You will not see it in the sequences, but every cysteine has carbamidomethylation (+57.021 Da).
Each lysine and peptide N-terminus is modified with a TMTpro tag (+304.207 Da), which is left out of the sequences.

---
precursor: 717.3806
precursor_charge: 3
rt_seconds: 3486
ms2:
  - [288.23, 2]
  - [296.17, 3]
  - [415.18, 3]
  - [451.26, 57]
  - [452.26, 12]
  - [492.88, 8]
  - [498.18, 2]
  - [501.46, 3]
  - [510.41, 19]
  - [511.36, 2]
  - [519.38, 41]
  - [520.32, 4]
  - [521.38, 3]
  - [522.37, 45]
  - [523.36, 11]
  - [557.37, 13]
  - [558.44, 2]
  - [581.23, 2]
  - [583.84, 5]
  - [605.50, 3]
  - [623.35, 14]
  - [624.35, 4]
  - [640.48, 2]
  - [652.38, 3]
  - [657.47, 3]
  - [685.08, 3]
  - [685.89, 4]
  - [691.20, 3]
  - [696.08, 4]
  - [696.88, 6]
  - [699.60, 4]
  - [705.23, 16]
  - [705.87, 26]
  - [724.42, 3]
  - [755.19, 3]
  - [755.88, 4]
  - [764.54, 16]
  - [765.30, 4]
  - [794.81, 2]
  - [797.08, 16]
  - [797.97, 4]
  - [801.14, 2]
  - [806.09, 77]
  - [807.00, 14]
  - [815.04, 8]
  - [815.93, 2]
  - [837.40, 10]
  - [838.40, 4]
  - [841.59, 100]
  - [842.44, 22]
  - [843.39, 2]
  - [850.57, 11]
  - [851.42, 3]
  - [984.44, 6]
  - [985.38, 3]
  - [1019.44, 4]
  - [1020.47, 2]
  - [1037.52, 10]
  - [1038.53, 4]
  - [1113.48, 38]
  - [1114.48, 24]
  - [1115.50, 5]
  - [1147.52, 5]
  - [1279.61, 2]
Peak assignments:
mz,ion
451.26,y1 +K
522.37,y2 +A
623.35,y3 +T
724.42,y4 +T
1037.52,y7 +PSE
519.38,y7^2
583.84,y8^2 +E
657.47,y9^2 +F
581.23,b2 +FE
652.38,b3 +A
837.40,b5 +GQ
984.44,b6 +F
492.88,b6^2
1113.48,b7 +E
557.37,b7^2
764.54,b11^2
815.04,b12^2 +T
850.57,b13^2 +A
510.41,y7-18^2
1279.61,b9-18
806.09,b12-18^2
841.59,b13-18^2
523.36,y2 13C
838.40,b5 13C
985.38,b6 13C
1038.53,y7 13C
1114.48,b7 13C
Top candidate: FEAGQFEPSETTAK
P(correct): 99%
Modified residues: only the fixed ones | Formula: C84[13C]14H150N18[15N]4O31 | Calculated mass: 2149.1188 Da | Precursor error: +0.5 ppm | Explained intensity: 72% | Backbone bonds with an ion: 9 of 13 | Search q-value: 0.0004 | From protein: Cytochrome c oxidase assembly factor 6 homolog (COA6, Q5JTJ3) | Position in protein: 111-124 | Organism: Homo sapiens | Observed mass: 2149.120 Da | Order not shown by the fragments: F1-E2, G4-Q5, P8-E10

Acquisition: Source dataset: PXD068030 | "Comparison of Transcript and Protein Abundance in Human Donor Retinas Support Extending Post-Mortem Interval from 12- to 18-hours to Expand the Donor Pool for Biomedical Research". The material is from Homo sapiens. Sample details: material: retina (macular punch inferior to fovea); mixed in multiplex: post-mortem interval 12 h and 18 h, 7 donors; fraction: high pH fraction 22% acetonitrile. The sample was digested using trypsin. Instrument: Orbitrap Eclipse (fragmentation by CID). Fragment m/z values are accurate only to about 0.5.